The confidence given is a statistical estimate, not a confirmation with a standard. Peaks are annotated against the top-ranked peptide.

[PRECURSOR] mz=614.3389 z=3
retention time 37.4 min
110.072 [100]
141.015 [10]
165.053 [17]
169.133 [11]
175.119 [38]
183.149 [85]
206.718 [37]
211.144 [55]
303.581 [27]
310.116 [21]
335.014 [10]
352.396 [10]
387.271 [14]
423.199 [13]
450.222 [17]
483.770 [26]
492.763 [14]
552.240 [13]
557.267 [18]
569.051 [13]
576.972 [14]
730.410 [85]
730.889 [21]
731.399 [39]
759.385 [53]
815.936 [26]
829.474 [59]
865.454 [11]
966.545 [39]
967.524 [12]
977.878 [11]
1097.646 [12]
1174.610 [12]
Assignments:
y1 +R 175.119
y3 +LV 387.271
y6 +DVE 730.410
y7 +V 829.474
y8 +H 966.545
y8²⁺ 483.770
y12²⁺ 730.889
y13²⁺ +G 759.385
y14²⁺ +L 815.936
b2 +LP 211.144
a2 183.149
int GHD 310.116
int LGHD 423.199
Imm-H 110.072
Proposed peptide: LPLGHDLEHVDVELVR
Chance of being right: 0.99
Other contenders: none
Monoisotopic mass: 1839.9843 Da | Precursor error: +5.7 ppm | Backbone bonds with an ion: 8 of 15 | Source protein: Toprim domain-containing protein (PF1867, Q8TZW0) | Location: 91-106

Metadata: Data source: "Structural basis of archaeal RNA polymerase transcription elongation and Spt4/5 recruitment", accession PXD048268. In terms of species, the sample is from Pyrococcus furiosus. Conditions of this sample: strain: HisOnly; material: His-tag affinity eluate from cell lysate; genotype: plasmid expressing 6xHis-tag only; treatment: pulldown bait: His-tag only (control); time: 12 hours growth; medium: half-strength SME with yeast extract, peptone, pyruvate; setting: 95 °C, anaerobic. Protein digestion was performed with trypsin. Which instrument? Q Exactive HF.